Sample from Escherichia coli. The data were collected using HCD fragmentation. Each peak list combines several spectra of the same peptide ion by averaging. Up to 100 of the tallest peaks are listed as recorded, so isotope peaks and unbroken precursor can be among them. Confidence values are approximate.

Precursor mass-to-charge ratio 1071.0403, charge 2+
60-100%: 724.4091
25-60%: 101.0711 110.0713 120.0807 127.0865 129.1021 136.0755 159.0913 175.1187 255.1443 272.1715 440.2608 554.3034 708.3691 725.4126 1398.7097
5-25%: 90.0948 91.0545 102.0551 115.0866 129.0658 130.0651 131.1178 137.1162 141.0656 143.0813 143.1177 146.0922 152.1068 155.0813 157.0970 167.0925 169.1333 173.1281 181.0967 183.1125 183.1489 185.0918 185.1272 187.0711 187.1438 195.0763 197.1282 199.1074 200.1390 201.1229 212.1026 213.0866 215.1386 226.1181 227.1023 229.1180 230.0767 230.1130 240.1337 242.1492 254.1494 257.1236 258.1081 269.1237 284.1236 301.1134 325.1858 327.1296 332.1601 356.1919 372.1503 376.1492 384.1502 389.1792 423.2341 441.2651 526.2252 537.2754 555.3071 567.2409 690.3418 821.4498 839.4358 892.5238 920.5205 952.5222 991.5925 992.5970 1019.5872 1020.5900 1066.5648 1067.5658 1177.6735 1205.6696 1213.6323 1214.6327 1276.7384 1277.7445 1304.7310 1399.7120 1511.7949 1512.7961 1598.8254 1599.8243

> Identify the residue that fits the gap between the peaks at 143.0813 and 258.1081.
The gap comes to 115.0268. The residue that fits is aspartate (D), residue mass 115.0269.

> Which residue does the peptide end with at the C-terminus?
R = arginine.

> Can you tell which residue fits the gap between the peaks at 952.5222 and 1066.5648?
The gap equals 114.0426 and corresponds to asparagine (N), which has a residue mass of 114.0429.

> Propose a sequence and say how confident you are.
1. AADNK[+43.0058]SLGQFNLDGINPAPR, probability 98%

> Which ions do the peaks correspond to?
724.41 [y7+], 440.26 [y4+], 120.08 [imm F], 725.41 [y7+ M+1], 554.30 [y5+], 255.14 [y2-NH3+], 101.07 [imm Q], 1398.71 [y13+], 272.17 [y2+], 175.12 [y1+], 1399.71 [y13+ M+1], 1213.63 [y11+], 839.44 [y8+], 1066.56 [y10+], 258.11 [b3+], 115.09 [a2+], 526.23 [b5-NH3+], 143.08 [b2+], 1214.63 [y11+ M+1], 537.28 [y5-NH3+], 952.52 [y9+], 230.11 [a3+], 372.15 [b4+], 1599.82 [y15+ M+1], 555.31 [y5+ M+1], 441.27 [y4+ M+1], 1067.57 [y10+ M+1], 325.19 [int. INP], 1598.83 [y15+], 423.23 [y4-NH3+], 1512.80 [y14+ M+1], 1511.79 [y14+], 301.11 [int. ADN]

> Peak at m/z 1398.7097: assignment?
Identity of m/z 1398.7097: y13+ - the last 13 residues (GQFNLDGINPAPR), charge 1+.

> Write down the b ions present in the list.
b2, b3 and b4.